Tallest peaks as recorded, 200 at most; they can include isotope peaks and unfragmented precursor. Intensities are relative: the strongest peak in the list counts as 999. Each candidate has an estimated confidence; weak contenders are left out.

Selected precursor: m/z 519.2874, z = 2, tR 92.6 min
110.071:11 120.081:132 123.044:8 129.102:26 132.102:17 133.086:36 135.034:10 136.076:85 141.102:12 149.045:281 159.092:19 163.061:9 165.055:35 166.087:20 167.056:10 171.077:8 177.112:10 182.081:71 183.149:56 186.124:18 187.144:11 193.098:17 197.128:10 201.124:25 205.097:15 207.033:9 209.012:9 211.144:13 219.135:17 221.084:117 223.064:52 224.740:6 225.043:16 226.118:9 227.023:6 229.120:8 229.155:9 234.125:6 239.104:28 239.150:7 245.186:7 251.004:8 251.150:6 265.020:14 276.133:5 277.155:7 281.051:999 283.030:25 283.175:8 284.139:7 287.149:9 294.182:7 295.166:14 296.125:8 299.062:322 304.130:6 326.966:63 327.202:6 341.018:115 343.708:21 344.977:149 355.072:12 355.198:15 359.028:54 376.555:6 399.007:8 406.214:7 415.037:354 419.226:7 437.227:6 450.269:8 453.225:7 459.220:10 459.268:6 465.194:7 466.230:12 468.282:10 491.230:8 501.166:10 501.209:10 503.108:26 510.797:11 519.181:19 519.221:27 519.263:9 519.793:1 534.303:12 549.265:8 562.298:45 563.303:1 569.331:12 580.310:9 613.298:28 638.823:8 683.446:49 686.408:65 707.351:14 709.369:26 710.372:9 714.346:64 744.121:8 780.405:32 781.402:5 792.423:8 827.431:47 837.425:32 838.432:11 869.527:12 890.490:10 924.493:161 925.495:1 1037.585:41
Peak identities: 166.09 is y1+ +F; 294.18 is y2+ +K; 466.23 is y4+ +GD; 613.30 is y5+ +F; 714.35 is y6+ +T; 827.43 is y7+ +I; 211.14 is b2+ +LP; 277.16 is y2-NH3+; 183.15 is a2+; 120.08 is immonium F
Leading candidate: LPITFGDKF
Estimated confidence: probable, 90%
Modified residues: none | Formula: C51H76N10O13 | Calculated mass: 1036.5593 Da | Error: +0.9 ppm | Backbone bonds with an ion: 6 of 8 | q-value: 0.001 | Source protein: Stalled ribosome sensor GCN1 (GCN1, Q92616) | Position in protein: 1763-1771 | Observed mass: 1036.560 Da

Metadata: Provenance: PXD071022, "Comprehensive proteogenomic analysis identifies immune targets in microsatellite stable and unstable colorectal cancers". The sample originates from Homo sapiens. Sample conditions: material: primary tumor tissue (colon); clinical group: colorectal adenocarcinoma; extract: HLA class I peptides (W6/32 immunoprecipitation). The samples were not digested with a protease. Spectra from Orbitrap Ascend.